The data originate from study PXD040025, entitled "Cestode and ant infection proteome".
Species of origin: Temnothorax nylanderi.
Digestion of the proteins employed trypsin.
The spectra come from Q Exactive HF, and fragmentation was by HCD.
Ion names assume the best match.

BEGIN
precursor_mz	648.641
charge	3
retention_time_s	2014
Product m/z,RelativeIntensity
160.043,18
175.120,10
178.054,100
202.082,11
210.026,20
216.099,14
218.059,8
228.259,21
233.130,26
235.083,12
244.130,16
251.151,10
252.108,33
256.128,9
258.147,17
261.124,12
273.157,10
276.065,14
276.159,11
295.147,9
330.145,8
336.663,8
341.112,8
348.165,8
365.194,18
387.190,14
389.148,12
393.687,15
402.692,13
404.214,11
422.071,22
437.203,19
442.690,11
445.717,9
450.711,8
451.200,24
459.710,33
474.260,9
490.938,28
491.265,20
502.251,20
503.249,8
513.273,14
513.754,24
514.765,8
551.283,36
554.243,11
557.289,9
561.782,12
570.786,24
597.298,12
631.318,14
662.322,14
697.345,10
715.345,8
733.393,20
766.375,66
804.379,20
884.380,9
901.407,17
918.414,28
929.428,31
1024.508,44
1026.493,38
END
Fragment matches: y2+ (276.16) | y3+ (404.21) | y4+ (551.28) | y6+ (766.38) | y7+ (929.43) | y8+ (1026.49) | y8++ (513.75) | b2+ (252.11) | b3+ (365.19) | b4+ (502.25) | b5++ (295.15) | b7+ (804.38) | b7++ (402.69) | b8+ (918.41) | b8++ (459.71) | y2-H2O+ (258.15) | y3-NH3+ (387.19) | y5-NH3+ (662.32) | b2-NH3+ (235.08) | b3-NH3+ (348.17) | b6-H2O++ (336.66) | b7-H2O++ (393.69) | b8-NH3+ (901.41) | b8-H2O++ (450.71) | b8-NH3++ (451.20) | a4+ (474.26) | int. TN (216.10) | int. PY-CO (233.13) | int. HL (251.15) | int. PY (261.12)
Best hit: NHLHSTNNPYSQFQEK
How sure: confident, 99%
Mods: none
Elemental formula: C84H122N26O28
Explained intensity: 51%
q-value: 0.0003
Order not fixed by the main ion series: N1-H2, T6-N7, S11-Q12, E15-K16